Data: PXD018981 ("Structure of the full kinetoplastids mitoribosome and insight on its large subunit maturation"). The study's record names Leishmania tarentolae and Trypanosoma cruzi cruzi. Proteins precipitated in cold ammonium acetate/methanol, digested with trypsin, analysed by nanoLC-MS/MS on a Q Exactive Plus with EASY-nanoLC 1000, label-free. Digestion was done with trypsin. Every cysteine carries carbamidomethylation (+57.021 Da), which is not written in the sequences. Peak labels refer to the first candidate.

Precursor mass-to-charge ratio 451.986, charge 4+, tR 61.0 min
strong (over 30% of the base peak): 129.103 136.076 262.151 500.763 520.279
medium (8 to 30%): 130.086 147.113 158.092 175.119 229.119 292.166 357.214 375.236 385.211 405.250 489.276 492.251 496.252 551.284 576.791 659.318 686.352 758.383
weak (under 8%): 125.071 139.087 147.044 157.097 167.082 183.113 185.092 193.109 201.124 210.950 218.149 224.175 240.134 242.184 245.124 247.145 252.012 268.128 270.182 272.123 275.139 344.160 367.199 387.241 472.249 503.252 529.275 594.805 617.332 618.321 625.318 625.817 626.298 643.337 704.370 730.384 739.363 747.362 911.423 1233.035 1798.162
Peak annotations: y(1) = 175.119, y(2) = 262.151, y(3) = 375.236, y(4) = 489.276, y(5) = 618.321, y(6) = 747.362, y(8)(2+) = 500.763, y(9)(2+) = 551.284, y(10)(2+) = 594.805, y(11)(2+) = 643.337, b(2) = 292.166, b(3) = 405.250, b(4) = 520.279, b(5) = 617.332, b(6) = 704.370, y(1)-NH3 = 158.092, y(2)-NH3 = 245.124, y(4)-NH3 = 472.249, y(8)-NH3(2+) = 492.251, b(2)-NH3 = 275.139, b(3)-H2O = 387.241, b(4)-NH3 = 503.252, b(6)-H2O = 686.352, internal-PS-CO = 157.097, internal-PS-H2O = 167.082, internal-IS-H2O = 183.113, internal-PS = 185.092, internal-IS = 201.124, internal-LD = 229.119, internal-KLD = 357.214, immonium Y = 136.076
Putative peptide: YKLDPSTPREENISR, 98%
Chemical formula: C77H125N23O27
Calculated mass: 1803.9115 Da
Intensity explained: 59%
Bond coverage: 12 of 14
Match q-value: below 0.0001
Species: Leishmania tarentolae
Precursor neutral mass: 1803.915 Da
Residues the ladder does not order: Y1-K2, P8-R9